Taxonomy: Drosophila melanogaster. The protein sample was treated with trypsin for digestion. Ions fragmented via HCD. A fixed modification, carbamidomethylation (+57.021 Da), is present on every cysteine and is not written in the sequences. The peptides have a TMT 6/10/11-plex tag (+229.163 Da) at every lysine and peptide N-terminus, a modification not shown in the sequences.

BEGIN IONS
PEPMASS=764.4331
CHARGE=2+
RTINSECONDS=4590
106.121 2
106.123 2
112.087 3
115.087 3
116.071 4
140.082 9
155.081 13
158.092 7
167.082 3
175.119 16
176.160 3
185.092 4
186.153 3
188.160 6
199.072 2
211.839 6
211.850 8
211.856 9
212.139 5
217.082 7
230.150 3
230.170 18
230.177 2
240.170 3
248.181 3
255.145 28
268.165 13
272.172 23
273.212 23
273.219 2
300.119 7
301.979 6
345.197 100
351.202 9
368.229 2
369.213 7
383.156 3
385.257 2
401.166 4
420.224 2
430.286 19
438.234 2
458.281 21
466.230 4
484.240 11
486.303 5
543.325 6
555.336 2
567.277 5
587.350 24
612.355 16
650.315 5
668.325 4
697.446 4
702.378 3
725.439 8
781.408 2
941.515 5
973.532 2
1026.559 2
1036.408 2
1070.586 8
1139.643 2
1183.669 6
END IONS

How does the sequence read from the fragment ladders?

Precursor neutral mass is 1526.852 Da (m/z 764.4331, charge state 2+).

y ladder, starting at 19.018 for water plus a proton, read from the C-terminus:
y1 175.119: +156.101 = R
y2 272.172: +97.053 = P
y3 385.257: +113.085 = L/I
y4 486.303: +101.046 = T
y5 587.350: +101.047 = T
y6 702.378: +115.028 = D
y ion 973.532: +271.154 = a gap that this step does not resolve
y ion 1070.586: +97.054 = P
y ion 1183.669: +113.083 = L/I
Step from the last y ion to MH+: 344.19 = D with the terminal +229.16

Beginning at a proton (1.007), read the b ions from the N-terminus:
b1 345.197: +344.190 = D with the terminal +229.16
b2 458.281: +113.084 = L/I
b3 555.336: +97.055 = P
b4 612.355: +57.019 = G
b5 725.439: +113.084 = L/I
b7 941.515: +216.076 = possibly D + T, or E + S (order not shown)

From b 725.439, y 702.378 and the neutral mass: 101.05 = T

DIPGLTDTTIPR, calculated mass 1526.851 Da, is the peptide that was matched. Caveat: nothing in these steps tells L from I.

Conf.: 0.99
Fragment ions:
175.119,y1
272.172,y2
385.257,y3
486.303,y4
587.350,y5
702.378,y6
973.532,y9
1070.586,y10
1183.669,y11
345.197,b1
458.281,b2
555.336,b3
612.355,b4
725.439,b5
941.515,b7
158.092,y1-NH3
255.145,y2-NH3
368.229,y3-NH3
430.286,a2
697.446,a5
155.081,internal-PG
199.072,internal-TD-H2O
217.082,internal-TD
268.165,internal-IPG
369.213,internal-PGLT
484.240,internal-PGLTD
112.087,imm(R-NH3)
230.170,cleaved tag